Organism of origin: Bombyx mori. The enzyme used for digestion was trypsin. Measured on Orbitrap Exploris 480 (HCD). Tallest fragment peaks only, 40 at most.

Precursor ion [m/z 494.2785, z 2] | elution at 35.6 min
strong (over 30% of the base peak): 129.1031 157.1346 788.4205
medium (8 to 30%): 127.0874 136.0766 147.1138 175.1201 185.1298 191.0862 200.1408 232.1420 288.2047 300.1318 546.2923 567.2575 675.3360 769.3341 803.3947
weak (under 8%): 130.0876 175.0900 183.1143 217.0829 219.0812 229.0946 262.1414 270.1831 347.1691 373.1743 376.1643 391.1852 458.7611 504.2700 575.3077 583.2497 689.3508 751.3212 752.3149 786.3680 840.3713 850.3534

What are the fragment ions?
175.1201 y1
183.1143 b2-NH3
200.1408 b2
288.2047 y2
458.7611 y7(2+)
546.2923 y4
675.3360 y5
788.4205 y6

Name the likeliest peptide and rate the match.
AKLEEEIR (high)
Looks chimeric with: AINNAIEDK/2 at m/z 494.26, with y1 147.1138, b2 185.1298, y2 262.1414, y3 391.1852, y4 504.2700, y5 575.3077, y6 689.3508, y7 803.3947